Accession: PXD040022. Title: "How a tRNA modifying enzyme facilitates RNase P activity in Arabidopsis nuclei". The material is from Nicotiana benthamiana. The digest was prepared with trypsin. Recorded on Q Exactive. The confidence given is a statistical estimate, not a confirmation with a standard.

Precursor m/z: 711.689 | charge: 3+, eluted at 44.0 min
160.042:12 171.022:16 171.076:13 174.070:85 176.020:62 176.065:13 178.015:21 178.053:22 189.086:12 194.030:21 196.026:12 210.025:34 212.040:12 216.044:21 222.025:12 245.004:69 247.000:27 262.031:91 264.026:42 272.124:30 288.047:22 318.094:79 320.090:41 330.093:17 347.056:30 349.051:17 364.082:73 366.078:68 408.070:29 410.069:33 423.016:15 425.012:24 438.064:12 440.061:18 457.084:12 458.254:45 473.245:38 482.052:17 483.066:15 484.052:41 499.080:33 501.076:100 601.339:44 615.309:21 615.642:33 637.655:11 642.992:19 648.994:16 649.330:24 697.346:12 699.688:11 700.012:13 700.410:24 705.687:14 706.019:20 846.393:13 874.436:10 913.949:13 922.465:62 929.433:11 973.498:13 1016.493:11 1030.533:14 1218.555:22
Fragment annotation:
mz,ion
473.245,y4
601.339,y5 +K
700.410,y6 +V
458.254,y8^2 +SQ
1030.533,y9 +D
922.465,y17^2
615.309,y17^3
648.994,y18^3 +T
1016.493,y19^2 +S
189.086,b2 +TS
846.393,b8
1218.555,b12
913.949,y17-NH3^2
171.076,b2-H2O
272.124,b3-H2O
705.687,precursor-H2O^3
706.019,precursor-NH3^3
615.642,y17^3 M+1
649.330,y18^3 M+1
Suggested sequence: TSTPSTRN(+0.98)GTVDSQVKSNPR (95%)
Elemental formula: C85H145N29O35
Theoretical neutral mass: 2132.0458 Da
Matched intensity: 25%
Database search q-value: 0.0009
Neutral mass: 2132.045 Da
Order taken from the database: P4-N8, G9-V11, S13-Q14, S17-R20